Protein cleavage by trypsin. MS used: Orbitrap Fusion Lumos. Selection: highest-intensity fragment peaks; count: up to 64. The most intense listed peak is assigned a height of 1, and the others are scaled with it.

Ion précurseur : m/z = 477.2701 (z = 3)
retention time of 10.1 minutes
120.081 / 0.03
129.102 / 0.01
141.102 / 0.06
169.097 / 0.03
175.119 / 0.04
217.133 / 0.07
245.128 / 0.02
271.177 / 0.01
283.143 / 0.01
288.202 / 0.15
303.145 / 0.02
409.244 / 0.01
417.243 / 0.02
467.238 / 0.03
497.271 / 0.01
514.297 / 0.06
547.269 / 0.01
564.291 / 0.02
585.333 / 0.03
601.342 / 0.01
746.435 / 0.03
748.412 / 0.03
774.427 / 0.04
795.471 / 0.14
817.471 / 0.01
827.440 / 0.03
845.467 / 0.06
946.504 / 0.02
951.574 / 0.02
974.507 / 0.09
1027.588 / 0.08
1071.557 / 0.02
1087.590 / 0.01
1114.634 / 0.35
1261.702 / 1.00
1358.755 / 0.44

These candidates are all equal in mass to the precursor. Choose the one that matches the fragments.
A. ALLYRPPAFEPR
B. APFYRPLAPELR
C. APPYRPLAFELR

Best fit: B

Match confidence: 99%
Peak annotations: 120.081 -> Imm-F, 141.102 -> a2, 169.097 -> b2, 175.119 -> y1, 217.133 -> int(PF-CO), 245.128 -> int(PF), 271.177 -> y2-NH3, 288.202 -> y2, 417.243 -> y3, 467.238 -> int(FYR), 497.271 -> y4-NH3, 514.297 -> y4, 564.291 -> int(PFYR), 585.333 -> y5, 774.427 -> int(PFYRPL), 795.471 -> y7, 817.471 -> a7, 845.467 -> b7, 951.574 -> y8, 1114.634 -> y9, 1261.702 -> y10, 1358.755 -> y11